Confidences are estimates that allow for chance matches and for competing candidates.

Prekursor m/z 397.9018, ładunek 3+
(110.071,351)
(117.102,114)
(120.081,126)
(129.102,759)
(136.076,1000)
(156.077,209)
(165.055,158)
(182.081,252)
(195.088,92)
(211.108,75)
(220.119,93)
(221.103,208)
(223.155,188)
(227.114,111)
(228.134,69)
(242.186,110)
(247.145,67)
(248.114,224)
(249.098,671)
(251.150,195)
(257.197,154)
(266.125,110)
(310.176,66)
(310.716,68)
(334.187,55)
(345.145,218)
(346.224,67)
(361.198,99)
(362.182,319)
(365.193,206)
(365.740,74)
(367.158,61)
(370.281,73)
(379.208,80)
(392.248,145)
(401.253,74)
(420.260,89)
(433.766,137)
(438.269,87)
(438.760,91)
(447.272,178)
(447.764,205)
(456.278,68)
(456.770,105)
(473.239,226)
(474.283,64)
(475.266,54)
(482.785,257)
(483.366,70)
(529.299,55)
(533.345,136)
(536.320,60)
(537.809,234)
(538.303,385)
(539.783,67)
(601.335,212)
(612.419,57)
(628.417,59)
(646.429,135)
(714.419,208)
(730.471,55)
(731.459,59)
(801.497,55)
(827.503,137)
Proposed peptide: VQHILKKYY (0.99)
Mods: none | Elemental formula: C58H90N14O13 | Monoisotopic mass: 1190.6812 Da | Mass error: +2.0 ppm | Matched intensity: 39% | Backbone bonds with an ion: 7 of 8 | From protein: Receptor-transporting protein 4 (RTP4, Q96DX8) | Location: 119-127 | Protein's organism: Homo sapiens | Precursor neutral mass: 1190.684 Da | Stretches of unproven order: V1-Q2
Labelled peaks:
182.08: y1+
345.15: y2+
473.24: y3+
601.34: y4+
714.42: y5+
827.50: y6+
482.79: y7++
228.13: b2+
365.19: b3+
538.30: y8-NH3++
211.11: b2-NH3+
370.28: LKK internal
379.21: QHI internal
420.26: KKY internal
483.37: ILKK internal
533.35: LKKY internal
110.07: imm. H
136.08: imm. Y

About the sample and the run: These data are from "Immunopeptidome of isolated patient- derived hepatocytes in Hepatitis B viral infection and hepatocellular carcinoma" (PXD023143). The sample was sourced from Homo sapiens. Sample conditions: extract: HLA-I bound peptides (immunoprecipitation). Sample preparation did not include digestion with a protease. Run on Orbitrap Fusion Lumos, fragmented with HCD.